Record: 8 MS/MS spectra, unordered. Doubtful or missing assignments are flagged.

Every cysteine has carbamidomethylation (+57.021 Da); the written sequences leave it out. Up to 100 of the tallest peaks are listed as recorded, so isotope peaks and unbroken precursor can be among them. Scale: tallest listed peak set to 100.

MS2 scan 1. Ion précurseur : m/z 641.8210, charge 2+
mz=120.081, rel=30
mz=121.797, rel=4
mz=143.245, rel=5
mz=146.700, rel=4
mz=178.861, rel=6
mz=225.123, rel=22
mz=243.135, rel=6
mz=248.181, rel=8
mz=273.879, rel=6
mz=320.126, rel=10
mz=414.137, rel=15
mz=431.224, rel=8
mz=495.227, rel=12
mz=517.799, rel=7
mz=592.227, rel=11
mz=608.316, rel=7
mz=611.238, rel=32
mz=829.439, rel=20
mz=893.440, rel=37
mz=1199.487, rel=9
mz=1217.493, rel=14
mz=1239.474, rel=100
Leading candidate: [Acetyl]-SLFGDILSM[Oxidation]NK
Confidence: fairly high, 90%
Precursor error: -0.0 ppm | Protein: Mitochondrial import inner membrane translocase subunit Tim23 (LOC113494268, A0A7E5VJF6) | Protein positions: 2-12 | Protein's organism: Trichoplusia ni | Precursor neutral mass: 1281.627 Da | Order taken from the database: S1-L2, G4-I6, S8-K11
Interpreted peaks: y4+ = 495.227 | y5+ +L = 608.316 | y8+ +GDI = 893.440 | b2+ +[Acetyl]-SL = 243.135 | y4-CH4SO+ = 431.224 | y8-CH4SO+ = 829.439 | b2-H2O+ = 225.123 | internal FGD = 320.126 | imm F = 120.081

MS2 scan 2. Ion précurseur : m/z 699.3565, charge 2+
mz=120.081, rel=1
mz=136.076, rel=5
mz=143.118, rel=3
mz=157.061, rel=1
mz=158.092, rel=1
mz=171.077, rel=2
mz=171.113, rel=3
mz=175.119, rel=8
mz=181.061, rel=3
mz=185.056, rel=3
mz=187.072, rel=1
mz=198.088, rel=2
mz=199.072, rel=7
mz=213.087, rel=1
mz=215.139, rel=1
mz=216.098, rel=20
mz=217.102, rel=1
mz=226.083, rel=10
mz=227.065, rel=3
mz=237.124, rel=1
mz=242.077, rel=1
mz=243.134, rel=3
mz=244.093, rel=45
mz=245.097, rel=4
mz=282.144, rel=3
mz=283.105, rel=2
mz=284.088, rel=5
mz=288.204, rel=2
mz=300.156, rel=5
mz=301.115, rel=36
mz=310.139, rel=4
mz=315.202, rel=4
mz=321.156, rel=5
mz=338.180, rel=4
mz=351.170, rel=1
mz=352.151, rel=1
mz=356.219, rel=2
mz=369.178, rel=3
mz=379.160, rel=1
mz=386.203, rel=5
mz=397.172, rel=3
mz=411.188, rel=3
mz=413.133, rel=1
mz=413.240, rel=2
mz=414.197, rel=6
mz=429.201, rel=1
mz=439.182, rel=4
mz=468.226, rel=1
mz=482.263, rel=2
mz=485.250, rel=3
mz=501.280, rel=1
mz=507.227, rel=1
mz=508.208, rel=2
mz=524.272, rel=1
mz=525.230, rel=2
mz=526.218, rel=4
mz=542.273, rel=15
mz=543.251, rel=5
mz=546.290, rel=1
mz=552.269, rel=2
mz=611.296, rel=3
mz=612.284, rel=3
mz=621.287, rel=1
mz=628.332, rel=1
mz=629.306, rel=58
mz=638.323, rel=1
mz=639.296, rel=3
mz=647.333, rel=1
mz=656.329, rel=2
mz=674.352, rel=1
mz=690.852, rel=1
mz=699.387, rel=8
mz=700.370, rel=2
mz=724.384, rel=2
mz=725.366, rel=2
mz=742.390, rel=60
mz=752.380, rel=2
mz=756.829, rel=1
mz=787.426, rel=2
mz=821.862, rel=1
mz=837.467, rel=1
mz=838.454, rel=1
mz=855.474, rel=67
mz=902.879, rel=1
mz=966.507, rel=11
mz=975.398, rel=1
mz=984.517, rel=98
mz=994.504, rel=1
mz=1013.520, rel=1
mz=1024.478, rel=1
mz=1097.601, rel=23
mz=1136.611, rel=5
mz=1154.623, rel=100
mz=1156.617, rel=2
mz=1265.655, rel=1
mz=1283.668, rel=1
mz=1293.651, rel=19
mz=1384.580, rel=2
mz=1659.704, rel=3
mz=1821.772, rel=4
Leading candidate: NEGLELLSGFYR
Confidence: high, 99%
Precursor error: -0.2 ppm | Protein: Myb-binding protein 1A-like protein (LOC113502868, A0A7E5WJ99) | Protein positions: 988-999 | Protein's organism: Trichoplusia ni | Precursor neutral mass: 1396.698 Da | Order taken from the database: none
Interpreted peaks: y1+ +R = 175.119 | y2+ +Y = 338.180 | y3+ +F = 485.250 | y4+ +G = 542.273 | y5+ +S = 629.306 | y6+ +L = 742.390 | y7+ +L = 855.474 | y8+ +E = 984.517 | y9+ +L = 1097.601 | y10+ +G = 1154.623 | y11+ +E = 1283.668 | b2+ +NE = 244.093 | b3+ +G = 301.115 | b4+ +L = 414.197 | b6+ +EL = 656.329 | y1-NH3+ = 158.092 | y2-NH3+ = 321.156 | y3-NH3+ = 468.226 | y5-H2O+ = 611.296 | y5-NH3+ = 612.284 | y6-H2O+ = 724.384 | y6-NH3+ = 725.366 | y7-H2O+ = 837.467 | y7-NH3+ = 838.454 | y8-H2O+ = 966.507 | y10-H2O+ = 1136.611 | y11-H2O+ = 1265.655 | b2-H2O+ = 226.083 | b2-NH3+ = 227.065 | b3-H2O+ = 283.105 | b3-NH3+ = 284.088 | b4-NH3+ = 397.172 | b5-H2O+ = 525.230 | b5-NH3+ = 526.218 | b6-NH3+ = 639.296 | b7-NH3+ = 752.380 | a2+ = 216.098 | a4+ = 386.203 | a6+ = 628.332 | internal GL-CO = 143.118 | internal GL = 171.113 | internal EG = 187.072 | internal LE-CO = 215.139 | internal LE = 243.134 | internal EGL-H2O = 282.144 | internal EGL = 300.156 | internal LEL = 356.219 | internal GLEL = 413.240 | internal EGLE = 429.201 | imm F = 120.081 | imm Y = 136.076 | a2+ isotope = 217.102 | b2+ isotope = 245.097

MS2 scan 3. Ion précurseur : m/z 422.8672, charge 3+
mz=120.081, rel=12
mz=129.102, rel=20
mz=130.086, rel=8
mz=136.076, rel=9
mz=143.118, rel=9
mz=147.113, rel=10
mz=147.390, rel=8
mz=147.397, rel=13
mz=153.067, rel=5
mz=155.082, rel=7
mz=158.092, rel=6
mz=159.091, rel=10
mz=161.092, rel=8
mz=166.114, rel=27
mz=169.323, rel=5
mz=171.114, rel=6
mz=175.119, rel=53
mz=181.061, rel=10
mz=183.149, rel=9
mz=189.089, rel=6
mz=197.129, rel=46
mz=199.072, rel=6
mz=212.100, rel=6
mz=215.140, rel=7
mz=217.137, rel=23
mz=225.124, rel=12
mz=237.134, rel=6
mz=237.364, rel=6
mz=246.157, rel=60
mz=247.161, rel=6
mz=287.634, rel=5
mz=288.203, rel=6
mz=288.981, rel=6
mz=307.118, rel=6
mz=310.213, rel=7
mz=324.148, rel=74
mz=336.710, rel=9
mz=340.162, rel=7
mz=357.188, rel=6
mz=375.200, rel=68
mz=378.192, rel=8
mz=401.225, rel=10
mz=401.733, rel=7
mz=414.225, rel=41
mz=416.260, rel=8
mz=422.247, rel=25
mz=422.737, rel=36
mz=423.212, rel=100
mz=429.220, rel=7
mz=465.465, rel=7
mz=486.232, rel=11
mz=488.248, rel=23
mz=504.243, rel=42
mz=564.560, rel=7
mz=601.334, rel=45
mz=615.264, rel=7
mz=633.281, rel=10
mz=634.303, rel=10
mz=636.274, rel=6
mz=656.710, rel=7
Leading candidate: WHVPNEEEAR
Confidence: high, 99%
Precursor error: +0.7 ppm | Protein: Proteasome activator complex subunit 4B-like (LOC113498779, A0A7E5W289) | Protein positions: 808-817 | Protein's organism: Trichoplusia ni | Precursor neutral mass: 1265.580 Da | Order taken from the database: W1-H2, V3-N5
Interpreted peaks: y1+ +R = 175.119 | y2+ +A = 246.157 | y3+ +E = 375.200 | y4+ +E = 504.243 | y5+ +E = 633.281 | b2+ +WH = 324.148 | b5+ +VPN = 634.303 | y1-NH3+ = 158.092 | y3-H2O+ = 357.188 | y4-H2O+ = 486.232 | internal VP = 197.129 | internal HV = 237.134 | imm W = 159.091 | y2+ isotope = 247.161

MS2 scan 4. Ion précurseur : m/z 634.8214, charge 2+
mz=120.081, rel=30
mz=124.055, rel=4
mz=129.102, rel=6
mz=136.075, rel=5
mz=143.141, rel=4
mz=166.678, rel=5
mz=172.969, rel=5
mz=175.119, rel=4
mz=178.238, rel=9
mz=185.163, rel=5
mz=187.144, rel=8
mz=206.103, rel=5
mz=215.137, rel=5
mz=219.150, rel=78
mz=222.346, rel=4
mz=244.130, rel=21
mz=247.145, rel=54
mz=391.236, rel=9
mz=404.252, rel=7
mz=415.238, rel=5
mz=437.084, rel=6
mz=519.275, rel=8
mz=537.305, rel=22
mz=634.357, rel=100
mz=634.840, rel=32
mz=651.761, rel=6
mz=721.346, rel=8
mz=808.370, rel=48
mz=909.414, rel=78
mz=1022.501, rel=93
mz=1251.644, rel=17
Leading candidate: FVITSSDDGTVK
Confidence: high, 99%
Precursor error: -1.1 ppm | Precursor neutral mass: 1267.628 Da | Order taken from the database: F1-V2, S6-D7, G9-K12
Interpreted peaks: y4+ = 404.252 | y5+ +D = 519.275 | y7+ +SD = 721.346 | y8+ +S = 808.370 | y9+ +T = 909.414 | y10+ +I = 1022.501 | b2+ +FV = 247.145 | y1-H2O+ = 129.102 | a2+ = 219.150 | internal IT-CO = 187.144 | internal IT = 215.137 | imm F = 120.081

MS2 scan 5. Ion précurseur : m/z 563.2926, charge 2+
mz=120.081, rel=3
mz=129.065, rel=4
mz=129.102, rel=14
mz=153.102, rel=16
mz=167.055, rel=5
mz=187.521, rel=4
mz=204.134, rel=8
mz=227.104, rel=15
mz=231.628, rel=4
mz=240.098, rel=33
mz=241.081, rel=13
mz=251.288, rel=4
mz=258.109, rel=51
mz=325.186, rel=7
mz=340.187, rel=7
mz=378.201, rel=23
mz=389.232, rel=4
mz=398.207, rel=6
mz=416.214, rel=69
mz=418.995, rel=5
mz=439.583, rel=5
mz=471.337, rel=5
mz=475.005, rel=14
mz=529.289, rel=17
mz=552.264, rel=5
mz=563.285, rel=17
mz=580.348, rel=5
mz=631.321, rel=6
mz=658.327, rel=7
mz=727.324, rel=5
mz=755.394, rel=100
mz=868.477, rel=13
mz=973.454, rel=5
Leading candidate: QEIFNYRR
Confidence: medium, 75%
Alternative assignments: another sequence or form (very low, 25%)
Precursor neutral mass: 1124.571 Da
Interpreted peaks: y5+ = 755.394 | y5++ = 378.201 | y6+ +I = 868.477 | b2+ +QE = 258.109 | b2-H2O+ = 240.098 | b2-NH3+ = 241.081 | imm F = 120.081

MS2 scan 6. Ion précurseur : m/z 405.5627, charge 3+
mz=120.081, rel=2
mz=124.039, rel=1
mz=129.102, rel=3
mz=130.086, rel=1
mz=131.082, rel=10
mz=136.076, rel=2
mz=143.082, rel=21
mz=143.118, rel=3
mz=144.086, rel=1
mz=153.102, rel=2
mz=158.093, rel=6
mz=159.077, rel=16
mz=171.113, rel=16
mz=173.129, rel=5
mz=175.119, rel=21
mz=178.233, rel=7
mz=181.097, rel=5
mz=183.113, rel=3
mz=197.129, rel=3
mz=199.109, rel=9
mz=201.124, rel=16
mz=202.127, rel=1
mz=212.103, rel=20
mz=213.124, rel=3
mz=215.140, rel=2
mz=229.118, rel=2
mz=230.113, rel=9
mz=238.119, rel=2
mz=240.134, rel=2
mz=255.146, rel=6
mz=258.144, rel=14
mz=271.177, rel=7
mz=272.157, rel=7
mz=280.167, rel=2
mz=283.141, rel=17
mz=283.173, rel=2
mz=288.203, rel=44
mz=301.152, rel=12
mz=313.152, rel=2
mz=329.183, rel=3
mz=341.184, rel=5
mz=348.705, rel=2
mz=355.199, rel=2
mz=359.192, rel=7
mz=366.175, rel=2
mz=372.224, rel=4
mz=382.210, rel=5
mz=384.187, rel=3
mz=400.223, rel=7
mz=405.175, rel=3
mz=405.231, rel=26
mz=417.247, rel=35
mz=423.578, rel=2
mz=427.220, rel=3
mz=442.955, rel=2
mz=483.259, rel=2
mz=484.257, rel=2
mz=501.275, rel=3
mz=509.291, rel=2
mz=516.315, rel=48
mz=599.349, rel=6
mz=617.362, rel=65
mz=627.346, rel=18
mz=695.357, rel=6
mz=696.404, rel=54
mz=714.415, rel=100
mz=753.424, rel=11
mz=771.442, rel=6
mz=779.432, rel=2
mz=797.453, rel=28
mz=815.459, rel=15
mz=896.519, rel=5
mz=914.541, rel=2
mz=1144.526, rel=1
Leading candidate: AASAVTPTVELR
Confidence: high, 99%
Precursor error: -0.3 ppm | Protein: Fatty acid-binding protein, muscle (LOC113493519, A0A7E5VGA5) | Protein positions: 32-43 | Protein's organism: Trichoplusia ni | Precursor neutral mass: 1213.666 Da | Order taken from the database: none
Interpreted peaks: y1+ +R = 175.119 | y2+ +L = 288.203 | y3+ +E = 417.247 | y4+ +V = 516.315 | y5+ +T = 617.362 | y6+ +P = 714.415 | y7+ +T = 815.459 | y8+ +V = 914.541 | b2+ +AA = 143.082 | b3+ +S = 230.113 | b4+ +A = 301.152 | b5+ +V = 400.223 | b6+ +T = 501.275 | y1-NH3+ = 158.093 | y2-NH3+ = 271.177 | y5-H2O+ = 599.349 | y6-H2O+ = 696.404 | y6-H2O++ = 348.705 | y7-H2O+ = 797.453 | y8-H2O+ = 896.519 | b3-H2O+ = 212.103 | b4-H2O+ = 283.141 | b5-H2O+ = 382.210 | b6-H2O+ = 483.259 | a5+ = 372.224 | internal AS-CO = 131.082 | internal AV-CO = 143.118 | internal AS = 159.077 | internal AV = 171.113 | internal VT-CO = 173.129 | internal TP-H2O = 181.097 | internal VT-H2O = 183.113 | internal TP = 199.109 | internal VT = 201.124 | internal VE = 229.118 | internal SAV-H2O = 240.134 | internal SAV = 258.144 | internal ASAV = 329.183 | internal SAVT = 359.192 | internal PTVE = 427.220 | b2+ isotope = 144.086 | internal VT isotope = 202.127

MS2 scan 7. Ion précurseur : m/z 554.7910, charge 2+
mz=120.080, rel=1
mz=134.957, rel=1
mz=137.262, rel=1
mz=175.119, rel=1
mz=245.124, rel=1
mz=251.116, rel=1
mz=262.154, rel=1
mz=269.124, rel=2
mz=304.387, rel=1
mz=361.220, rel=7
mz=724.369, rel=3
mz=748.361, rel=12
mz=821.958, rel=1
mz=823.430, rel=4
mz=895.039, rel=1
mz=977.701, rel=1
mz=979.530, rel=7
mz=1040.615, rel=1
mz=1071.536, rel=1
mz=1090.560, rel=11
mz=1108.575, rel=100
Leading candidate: ERVFTDVSR
Confidence: high, 99%
Precursor error: +0.2 ppm | Protein: Polymerase delta-interacting protein 3-like (LOC113506096, A0A7E5WV90) | Protein positions: 110-118 | Protein's organism: Trichoplusia ni | Precursor neutral mass: 1107.567 Da | Order taken from the database: F4-D6
Interpreted peaks: y1+ +R = 175.119 | y2+ +S = 262.154 | y3+ +V = 361.220 | y6+ +FTD = 724.369 | y7+ +V = 823.430 | y8+ +R = 979.530 | b6+ = 748.361 | y2-NH3+ = 245.124 | b2-NH3+ = 269.124 | prec+ = 1108.575 | imm F = 120.080

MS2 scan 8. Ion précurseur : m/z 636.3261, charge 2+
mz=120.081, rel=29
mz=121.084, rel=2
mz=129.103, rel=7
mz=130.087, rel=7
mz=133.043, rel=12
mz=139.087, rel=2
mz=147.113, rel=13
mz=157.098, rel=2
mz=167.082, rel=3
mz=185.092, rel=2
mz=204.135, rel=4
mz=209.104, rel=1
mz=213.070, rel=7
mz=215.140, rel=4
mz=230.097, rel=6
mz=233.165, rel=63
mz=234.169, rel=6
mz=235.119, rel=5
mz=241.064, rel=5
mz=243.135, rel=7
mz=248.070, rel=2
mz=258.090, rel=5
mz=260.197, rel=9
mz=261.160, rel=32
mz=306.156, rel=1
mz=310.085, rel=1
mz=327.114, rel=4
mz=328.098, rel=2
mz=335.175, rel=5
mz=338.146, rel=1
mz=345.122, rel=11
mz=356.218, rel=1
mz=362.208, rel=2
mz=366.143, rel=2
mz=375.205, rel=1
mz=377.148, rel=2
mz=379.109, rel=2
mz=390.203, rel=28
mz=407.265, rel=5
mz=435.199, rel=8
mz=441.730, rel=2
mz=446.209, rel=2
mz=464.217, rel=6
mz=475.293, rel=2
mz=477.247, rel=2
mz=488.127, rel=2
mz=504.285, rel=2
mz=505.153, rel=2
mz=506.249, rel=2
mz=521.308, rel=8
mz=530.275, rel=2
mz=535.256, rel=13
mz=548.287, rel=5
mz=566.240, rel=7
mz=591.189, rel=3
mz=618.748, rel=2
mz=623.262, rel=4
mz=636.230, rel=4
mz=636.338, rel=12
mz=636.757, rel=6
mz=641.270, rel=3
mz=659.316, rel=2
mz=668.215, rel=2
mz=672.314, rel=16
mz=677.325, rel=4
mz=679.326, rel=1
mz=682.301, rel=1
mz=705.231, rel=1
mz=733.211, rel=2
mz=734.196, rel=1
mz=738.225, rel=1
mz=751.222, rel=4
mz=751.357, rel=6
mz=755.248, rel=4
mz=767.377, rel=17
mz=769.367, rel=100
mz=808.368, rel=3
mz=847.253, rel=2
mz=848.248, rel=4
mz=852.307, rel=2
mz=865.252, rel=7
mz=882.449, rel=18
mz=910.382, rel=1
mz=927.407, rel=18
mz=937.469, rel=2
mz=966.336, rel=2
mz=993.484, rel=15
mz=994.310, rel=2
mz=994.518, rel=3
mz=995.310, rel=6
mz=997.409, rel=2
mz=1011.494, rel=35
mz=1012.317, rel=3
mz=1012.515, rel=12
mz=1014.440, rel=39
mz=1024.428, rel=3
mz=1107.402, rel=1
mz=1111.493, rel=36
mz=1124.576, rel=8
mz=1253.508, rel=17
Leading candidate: FIELPHAEMGK
Confidence: high, 99%
Precursor error: -0.3 ppm | Protein: Bifunctional glutamate/proline--tRNA ligase (LOC113498448, A0A7E5W0U1) | Protein positions: 189-199 | Protein's organism: Trichoplusia ni | Precursor neutral mass: 1270.638 Da | Order taken from the database: none
Interpreted peaks: y1+ +K = 147.113 | y2+ +G = 204.135 | y3+ +M = 335.175 | y4+ +E = 464.217 | y5+ +A = 535.256 | y6+ +H = 672.314 | y7+ +P = 769.367 | y8+ +L = 882.449 | y8++ = 441.730 | y9+ +E = 1011.494 | y9++ = 506.249 | y10+ +I = 1124.576 | b2+ +FI = 261.160 | b3+ +E = 390.203 | b8+ = 937.469 | y1-H2O+ = 129.103 | y1-NH3+ = 130.087 | y4-H2O+ = 446.209 | y7-H2O+ = 751.357 | y9-H2O+ = 993.484 | a2+ = 233.165 | a3+ = 362.208 | internal HA = 209.104 | internal IE-CO = 215.140 | internal PH = 235.119 | internal IE = 243.135 | internal PHA = 306.156 | internal HAE = 338.146 | internal IEL = 356.218 | internal PHAE = 435.199 | internal ELPH = 477.247 | internal PHAEM = 566.240 | internal PHAEMG = 623.262 | imm F = 120.081 | imm F isotope = 121.084 | a2+ isotope = 234.169

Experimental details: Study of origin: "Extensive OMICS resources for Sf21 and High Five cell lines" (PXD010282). The study's record names Spodoptera frugiperda and Trichoplusia ni. Proteins were cut into peptides with trypsin. Multiply charged fragments may be listed at their singly charged m/z, since the data were charge-deconvoluted.